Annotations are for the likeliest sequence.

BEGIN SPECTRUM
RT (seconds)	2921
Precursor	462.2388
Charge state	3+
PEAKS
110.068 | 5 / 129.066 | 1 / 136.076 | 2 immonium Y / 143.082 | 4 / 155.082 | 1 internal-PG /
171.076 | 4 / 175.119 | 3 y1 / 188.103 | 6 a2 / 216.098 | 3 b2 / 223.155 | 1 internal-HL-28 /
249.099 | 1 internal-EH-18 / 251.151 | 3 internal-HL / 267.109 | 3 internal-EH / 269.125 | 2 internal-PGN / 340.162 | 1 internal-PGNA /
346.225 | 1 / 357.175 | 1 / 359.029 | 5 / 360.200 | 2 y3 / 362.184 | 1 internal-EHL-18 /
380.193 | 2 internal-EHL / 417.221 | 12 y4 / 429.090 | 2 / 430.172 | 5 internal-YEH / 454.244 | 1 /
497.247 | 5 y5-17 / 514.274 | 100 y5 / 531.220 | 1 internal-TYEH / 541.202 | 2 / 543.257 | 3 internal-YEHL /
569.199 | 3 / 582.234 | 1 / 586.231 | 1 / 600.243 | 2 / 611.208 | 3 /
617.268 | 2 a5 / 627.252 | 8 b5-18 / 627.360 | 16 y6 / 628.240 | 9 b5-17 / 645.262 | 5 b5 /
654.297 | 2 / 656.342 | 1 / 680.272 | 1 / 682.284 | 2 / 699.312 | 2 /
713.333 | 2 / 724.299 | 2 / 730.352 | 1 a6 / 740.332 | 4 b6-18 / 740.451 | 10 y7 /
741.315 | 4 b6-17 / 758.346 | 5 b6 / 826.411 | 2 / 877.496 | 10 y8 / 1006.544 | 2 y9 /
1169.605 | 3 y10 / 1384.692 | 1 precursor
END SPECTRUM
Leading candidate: NTYEHLLPGNAR - 99%
PTMs: none
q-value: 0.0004
Protein match: All-trans-retinol 13,14-reductase (RETSAT, Q6NUM9)
Position in protein: 358-369
Protein's organism: Homo sapiens
Neutral mass: 1383.695 Da
Order taken from the database: N1-T2, N10-A11

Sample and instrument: The analysed material came from Homo sapiens. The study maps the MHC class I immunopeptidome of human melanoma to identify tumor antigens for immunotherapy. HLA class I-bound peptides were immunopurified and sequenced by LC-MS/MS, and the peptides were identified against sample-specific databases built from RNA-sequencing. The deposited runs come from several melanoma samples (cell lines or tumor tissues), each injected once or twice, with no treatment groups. Sample details: extract: MHC class I immunoprecipitated peptides. These peptides were analyzed without prior protease digestion. Data acquired on orbitrap.